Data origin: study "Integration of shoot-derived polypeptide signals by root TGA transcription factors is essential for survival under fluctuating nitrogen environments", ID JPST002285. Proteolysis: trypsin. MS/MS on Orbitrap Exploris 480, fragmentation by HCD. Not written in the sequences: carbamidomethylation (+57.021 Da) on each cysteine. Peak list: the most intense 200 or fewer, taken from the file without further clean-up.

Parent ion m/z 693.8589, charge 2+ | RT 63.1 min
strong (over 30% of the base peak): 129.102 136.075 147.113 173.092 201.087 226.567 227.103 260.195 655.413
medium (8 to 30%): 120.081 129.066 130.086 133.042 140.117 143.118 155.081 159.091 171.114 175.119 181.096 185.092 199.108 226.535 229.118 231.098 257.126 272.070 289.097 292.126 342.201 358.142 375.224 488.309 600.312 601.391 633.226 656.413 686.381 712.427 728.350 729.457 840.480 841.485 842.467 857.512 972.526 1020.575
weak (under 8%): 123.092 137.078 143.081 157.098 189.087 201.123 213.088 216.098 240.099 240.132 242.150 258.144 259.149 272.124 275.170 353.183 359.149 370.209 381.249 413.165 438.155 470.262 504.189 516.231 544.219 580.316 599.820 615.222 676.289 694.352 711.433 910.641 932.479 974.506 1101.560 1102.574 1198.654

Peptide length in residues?
Peptide length = 12 residues.

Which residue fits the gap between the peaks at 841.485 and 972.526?
gap=131.041; residue=methionine (M); residue mass=131.040

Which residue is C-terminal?
It is lysine (K).

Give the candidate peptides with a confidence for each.
STPEMWPGLIQK
Probability correct: 99%

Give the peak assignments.
y1-H2O = 129.102, y1-NH3 = 130.086, y1 = 147.113, imm. W = 159.091, b2 = 189.087, a3 = 258.144, y2 = 275.170, y10^2 = 599.820, y6 = 655.413, y6 isotope = 656.413, y7 = 841.485, y8 = 972.526, y9 = 1101.560

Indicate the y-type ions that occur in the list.
y1, y2, y6, y7, y8, y9 and y10.

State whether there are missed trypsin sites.
None.

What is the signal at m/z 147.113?
Ion y1 is the peak at m/z 147.113: the last residue (K), charge 1+.

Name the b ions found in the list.
b2.